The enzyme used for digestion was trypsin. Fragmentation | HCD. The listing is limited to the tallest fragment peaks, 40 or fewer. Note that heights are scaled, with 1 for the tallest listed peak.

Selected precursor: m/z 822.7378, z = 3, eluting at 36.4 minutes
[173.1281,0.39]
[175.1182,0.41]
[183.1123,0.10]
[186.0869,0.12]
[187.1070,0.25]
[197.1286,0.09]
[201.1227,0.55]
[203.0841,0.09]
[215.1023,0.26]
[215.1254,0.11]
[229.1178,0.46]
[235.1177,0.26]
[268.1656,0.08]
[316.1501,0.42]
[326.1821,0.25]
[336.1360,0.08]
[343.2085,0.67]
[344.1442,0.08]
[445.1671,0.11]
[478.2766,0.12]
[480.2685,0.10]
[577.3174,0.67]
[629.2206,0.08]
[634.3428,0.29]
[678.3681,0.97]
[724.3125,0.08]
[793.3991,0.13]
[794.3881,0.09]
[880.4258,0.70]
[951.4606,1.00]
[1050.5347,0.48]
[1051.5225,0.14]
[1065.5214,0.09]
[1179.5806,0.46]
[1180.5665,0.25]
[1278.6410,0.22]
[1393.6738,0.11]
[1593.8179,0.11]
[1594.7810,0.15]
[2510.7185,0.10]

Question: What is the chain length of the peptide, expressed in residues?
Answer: A total of 24 residues.

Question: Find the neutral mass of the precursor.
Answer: 2465.192 Da, obtained as 3 × (m/z − 1.00728).

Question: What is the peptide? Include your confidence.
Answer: IDGSGQMAITVDVEVASDTPHPAR 99%

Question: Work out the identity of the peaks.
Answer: y1 = 175.1182, int GQ = 186.0869, int VD-CO = 187.1070, a2 = 201.1227, int MA = 203.0841, int VD = 215.1023, b2 = 229.1178, int PH = 235.1177, int TVD = 316.1501, y3-NH3 = 326.1821, y3 = 343.2085, int DVE = 344.1442, y4 = 480.2685, y5 = 577.3174, y6 = 678.3681, y7 = 793.3991, y8 = 880.4258, y9 = 951.4606, y10 = 1050.5347, y11 = 1179.5806, y12 = 1278.6410, y13 = 1393.6738

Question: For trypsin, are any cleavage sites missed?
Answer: No missed sites.

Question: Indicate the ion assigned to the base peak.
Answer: That peak, m/z 951.4606, is y9: the last 9 residues (ASDTPHPAR), charge 1+.